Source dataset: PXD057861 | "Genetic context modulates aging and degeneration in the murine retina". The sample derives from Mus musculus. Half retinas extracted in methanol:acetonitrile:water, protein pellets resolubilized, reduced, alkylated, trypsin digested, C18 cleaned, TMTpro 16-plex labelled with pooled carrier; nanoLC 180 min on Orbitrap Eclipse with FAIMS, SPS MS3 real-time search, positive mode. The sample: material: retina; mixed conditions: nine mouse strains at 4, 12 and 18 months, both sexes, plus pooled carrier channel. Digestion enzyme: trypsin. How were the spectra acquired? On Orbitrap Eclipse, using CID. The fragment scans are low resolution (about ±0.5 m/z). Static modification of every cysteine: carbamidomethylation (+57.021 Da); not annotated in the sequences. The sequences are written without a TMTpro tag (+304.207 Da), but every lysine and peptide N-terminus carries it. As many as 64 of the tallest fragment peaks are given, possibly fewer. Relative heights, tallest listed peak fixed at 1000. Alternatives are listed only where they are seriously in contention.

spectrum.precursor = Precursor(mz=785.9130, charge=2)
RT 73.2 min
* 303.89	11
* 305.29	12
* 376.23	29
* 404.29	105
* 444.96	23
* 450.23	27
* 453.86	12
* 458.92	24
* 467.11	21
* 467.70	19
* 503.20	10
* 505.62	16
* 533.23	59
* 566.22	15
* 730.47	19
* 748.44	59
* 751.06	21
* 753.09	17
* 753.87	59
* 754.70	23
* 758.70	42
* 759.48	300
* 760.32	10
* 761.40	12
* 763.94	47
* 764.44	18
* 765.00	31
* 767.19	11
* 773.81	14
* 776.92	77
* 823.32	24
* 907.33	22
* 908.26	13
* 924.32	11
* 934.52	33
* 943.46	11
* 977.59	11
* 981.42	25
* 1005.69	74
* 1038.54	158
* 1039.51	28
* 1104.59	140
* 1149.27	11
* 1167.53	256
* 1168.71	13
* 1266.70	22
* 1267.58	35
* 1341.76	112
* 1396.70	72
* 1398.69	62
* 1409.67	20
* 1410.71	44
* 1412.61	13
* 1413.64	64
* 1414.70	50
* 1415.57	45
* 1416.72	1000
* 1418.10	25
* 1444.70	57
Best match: VEGGTWAVYER, probability 99%
Mods: only the fixed ones | Explained intensity: 35% | Bond coverage: 9 of 10 | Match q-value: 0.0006 | Observed mass: 1569.811 Da | Order not fixed by the main ion series: G4-T5
Fragment matches: 1167.53 (y(10)), 1038.54 (y(9)), 1104.59 (b(8)), 404.29 (b(1)), 776.92 (prec-H2O²⁺), 1005.69 (b(7)), 1396.70 (b(10)), 533.23 (b(2)), 748.44 (b(5)), 1267.58 (b(9)), 934.52 (b(6)), 376.23 (a(1)), 1039.51 (y(9) iso1), 450.23 (y(3)-NH3), 981.42 (y(8)), 823.32 (y(6)), 907.33 (y(7)-NH3), 467.11 (y(3)), 908.26 (y(7)-NH3 iso1), 1168.71 (y(10) iso1)